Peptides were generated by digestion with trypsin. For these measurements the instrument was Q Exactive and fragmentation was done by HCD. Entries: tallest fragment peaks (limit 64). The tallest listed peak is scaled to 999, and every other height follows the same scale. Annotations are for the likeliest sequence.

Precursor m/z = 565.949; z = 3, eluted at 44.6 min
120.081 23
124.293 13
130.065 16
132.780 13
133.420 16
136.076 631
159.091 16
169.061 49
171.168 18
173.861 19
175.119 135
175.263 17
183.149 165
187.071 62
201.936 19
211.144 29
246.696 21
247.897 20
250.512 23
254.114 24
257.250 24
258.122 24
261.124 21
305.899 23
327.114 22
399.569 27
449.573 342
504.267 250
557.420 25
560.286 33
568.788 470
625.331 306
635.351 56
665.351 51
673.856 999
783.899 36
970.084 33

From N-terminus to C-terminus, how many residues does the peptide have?
14 residues.

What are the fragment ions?
Y immonium 136.076, b2-H2O 169.061, y1 175.119, internal-PL-CO 183.149, b2 187.071, internal-PL 211.144, internal-YP 261.124, y11^3 449.573, y8^2 504.267, y9^2 568.788, y10^2 625.331, y5 635.351, y11^2 673.856, y13^2 783.899

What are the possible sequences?
EGYPLESERSPYIR - almost certain, 99%